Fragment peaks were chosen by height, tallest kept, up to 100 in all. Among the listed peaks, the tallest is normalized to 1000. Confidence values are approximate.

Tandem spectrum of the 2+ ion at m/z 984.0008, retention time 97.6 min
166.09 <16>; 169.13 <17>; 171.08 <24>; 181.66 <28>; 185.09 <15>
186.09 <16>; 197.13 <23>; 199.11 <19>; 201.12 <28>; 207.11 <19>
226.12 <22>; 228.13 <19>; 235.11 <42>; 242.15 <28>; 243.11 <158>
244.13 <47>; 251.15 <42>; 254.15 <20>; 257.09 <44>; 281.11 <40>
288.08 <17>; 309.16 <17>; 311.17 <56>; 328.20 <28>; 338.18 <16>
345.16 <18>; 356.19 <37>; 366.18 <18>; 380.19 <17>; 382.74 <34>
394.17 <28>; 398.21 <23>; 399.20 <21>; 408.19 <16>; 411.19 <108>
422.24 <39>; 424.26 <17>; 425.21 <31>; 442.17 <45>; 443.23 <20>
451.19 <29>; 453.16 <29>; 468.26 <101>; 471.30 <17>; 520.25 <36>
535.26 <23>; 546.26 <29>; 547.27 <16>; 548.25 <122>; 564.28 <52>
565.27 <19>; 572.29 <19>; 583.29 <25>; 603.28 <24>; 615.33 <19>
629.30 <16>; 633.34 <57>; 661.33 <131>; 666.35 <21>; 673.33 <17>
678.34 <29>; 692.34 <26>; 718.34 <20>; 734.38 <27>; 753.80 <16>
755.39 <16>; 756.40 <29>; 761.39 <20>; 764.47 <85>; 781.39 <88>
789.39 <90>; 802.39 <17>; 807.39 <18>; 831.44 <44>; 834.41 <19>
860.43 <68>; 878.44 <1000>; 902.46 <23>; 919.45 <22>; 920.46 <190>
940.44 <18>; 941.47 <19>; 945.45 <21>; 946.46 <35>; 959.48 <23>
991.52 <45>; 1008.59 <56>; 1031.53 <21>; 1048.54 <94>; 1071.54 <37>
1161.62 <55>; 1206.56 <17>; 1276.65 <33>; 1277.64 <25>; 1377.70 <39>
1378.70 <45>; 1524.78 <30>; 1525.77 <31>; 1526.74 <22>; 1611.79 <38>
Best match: GGQLSFTDLGLPPTDHLQA
Match probability: 99%
Could also be: -
Mods: none; Chemical formula: C87H135N23O29; Error: +3.8 ppm; Intensity explained: 60%; Bond coverage: 12 of 18; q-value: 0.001; Protein's organism: Homo sapiens; Observed mass: 1965.987 Da; Termini: one end was not made by the enzyme
Peaks accounted for: 468.26 (y4); 583.29 (y5); 781.39 (y7); 878.44 (y8); 991.52 (y9); 1048.54 (y10); 1161.62 (y11); 1276.65 (y12); 1377.70 (y13); 1524.78 (y14); 1611.79 (y15); 243.11 (b3); 356.19 (b4); 443.23 (b5); 919.45 (b9); 565.27 (y5-H2O); 860.43 (y8-H2O); 1031.53 (y10-NH3); 338.18 (b4-H2O); 425.21 (b5-H2O); 572.29 (b6-H2O); 673.33 (b7-H2O); 1071.54 (b11-H2O); 328.20 (a4); 186.09 (int. GQ); 199.11 (int. PT); 201.12 (int. LS); 207.11 (int. SF-CO); 235.11 (int. SF); 242.15 (int. QL); 251.15 (int. HL); 366.18 (int. DHL); 411.19 (int. PPTD); 451.19 (int. PTDH); 548.25 (int. PPTDH); 564.28 (int. PTDHL); 661.33 (int. PPTDHL); 692.34 (int. PTDHLQ); 1378.70 (y13 isotope); 1525.77 (y14 isotope)

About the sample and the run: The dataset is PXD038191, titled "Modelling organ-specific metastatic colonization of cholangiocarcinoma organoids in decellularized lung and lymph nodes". Taxon: Homo sapiens. Conditions of this sample: material: decellularized lung tissue. The proteins were cleaved with trypsin. For these measurements the instrument was Orbitrap Fusion Lumos and fragmentation was done by HCD.